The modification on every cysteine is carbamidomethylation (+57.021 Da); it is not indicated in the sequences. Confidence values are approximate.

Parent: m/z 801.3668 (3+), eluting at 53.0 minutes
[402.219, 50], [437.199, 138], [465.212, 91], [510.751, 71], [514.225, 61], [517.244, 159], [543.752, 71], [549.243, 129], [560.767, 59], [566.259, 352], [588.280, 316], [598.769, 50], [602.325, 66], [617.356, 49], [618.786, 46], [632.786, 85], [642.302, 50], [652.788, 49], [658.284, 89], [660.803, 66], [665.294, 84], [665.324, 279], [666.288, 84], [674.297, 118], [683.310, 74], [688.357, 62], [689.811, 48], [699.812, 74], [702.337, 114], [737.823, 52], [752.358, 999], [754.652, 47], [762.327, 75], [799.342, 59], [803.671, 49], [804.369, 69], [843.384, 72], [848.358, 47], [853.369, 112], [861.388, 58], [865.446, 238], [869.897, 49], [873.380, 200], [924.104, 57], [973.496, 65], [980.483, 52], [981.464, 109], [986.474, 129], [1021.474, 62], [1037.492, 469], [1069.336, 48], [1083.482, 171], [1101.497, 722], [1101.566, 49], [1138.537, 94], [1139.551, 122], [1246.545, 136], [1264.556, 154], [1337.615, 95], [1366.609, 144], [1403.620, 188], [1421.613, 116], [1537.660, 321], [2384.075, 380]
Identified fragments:
* 465.21 = y(4)
* 566.26 = y(5)
* 665.32 = y(6)
* 752.36 = y(7)
* 865.45 = y(8)
* 980.48 = y(9)
* 1037.49 = y(10)
* 1138.54 = y(11)
* 517.24 = b(4)
* 588.28 = b(5)
* 873.38 = b(8)
* 437.20 = b(8)++
* 986.47 = b(9)
* 1101.50 = b(10)
* 1264.56 = b(11)
* 632.79 = b(11)++
* 683.31 = b(12)++
* 1537.66 = b(14)
* 549.24 = y(5)-NH3
* 688.36 = y(7)-CH4SO
* 973.50 = y(10)-CH4SO
* 560.77 = y(11)-H2O++
* 642.30 = y(12)-H2O++
* 699.81 = y(13)-H2O++
* 799.34 = b(7)-NH3
* 1083.48 = b(10)-H2O
* 1246.55 = b(11)-H2O
* 674.30 = b(12)-H2O++
* 1139.55 = y(11) M+1
Proposed peptide: KDCLANNGLDYTGDLSVTM[Oxidation]NGK
Certainty: secure, 99%
Alternatives: none
Chemical formula: C98H160N28O38S2; Matched intensity: 67%; Precursor neutral mass: 2401.079 Da; Stretches of unproven order: K1-L4, N6-G8, M19-K22

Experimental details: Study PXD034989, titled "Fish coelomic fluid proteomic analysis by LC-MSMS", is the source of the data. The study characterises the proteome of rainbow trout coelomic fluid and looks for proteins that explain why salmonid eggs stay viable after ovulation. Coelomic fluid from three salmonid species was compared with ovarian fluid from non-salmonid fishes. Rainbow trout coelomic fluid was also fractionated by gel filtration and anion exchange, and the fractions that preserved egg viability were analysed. The digestion used trypsin. Instrument of acquisition: timsTOF Pro.